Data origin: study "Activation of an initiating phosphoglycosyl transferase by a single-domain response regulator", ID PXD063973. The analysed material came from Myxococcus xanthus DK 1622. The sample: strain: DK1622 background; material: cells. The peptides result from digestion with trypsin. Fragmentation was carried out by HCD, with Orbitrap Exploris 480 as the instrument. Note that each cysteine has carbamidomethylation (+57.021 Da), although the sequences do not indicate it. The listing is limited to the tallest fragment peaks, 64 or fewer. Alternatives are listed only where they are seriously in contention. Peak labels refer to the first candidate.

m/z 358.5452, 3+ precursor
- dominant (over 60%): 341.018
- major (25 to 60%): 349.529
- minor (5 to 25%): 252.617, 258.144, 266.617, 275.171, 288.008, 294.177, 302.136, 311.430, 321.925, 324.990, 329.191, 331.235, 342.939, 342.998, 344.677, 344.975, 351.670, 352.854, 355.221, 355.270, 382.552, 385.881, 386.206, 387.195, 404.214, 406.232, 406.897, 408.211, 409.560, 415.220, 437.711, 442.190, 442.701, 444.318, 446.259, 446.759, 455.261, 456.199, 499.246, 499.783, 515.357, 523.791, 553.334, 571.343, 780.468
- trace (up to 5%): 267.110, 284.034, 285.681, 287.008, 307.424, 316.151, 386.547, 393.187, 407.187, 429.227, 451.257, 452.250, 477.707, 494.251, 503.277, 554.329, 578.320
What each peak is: 275.17 y2 +KQ, 404.21 y3 +E, 503.28 y4 +V, 355.27 b3 +KLL, 571.34 b5 +ES, 258.14 y2-17, 386.21 y3-18, 351.67 y6-17^2, 408.21 y7-17^2, 553.33 b5-18
Peptide: KLLESVEKQ (confidence 0.99)
Modified residues: none; Precursor mass error: +0.9 ppm; Explained intensity: 18%; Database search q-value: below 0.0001; From protein: Uncharacterized protein (MXAN_7038, Q1CWS2)
Likely also present: NTAVHEAGHALLAK [z=4] - 331.24 y3, 444.32 y4, 515.36 y5, 780.47 y8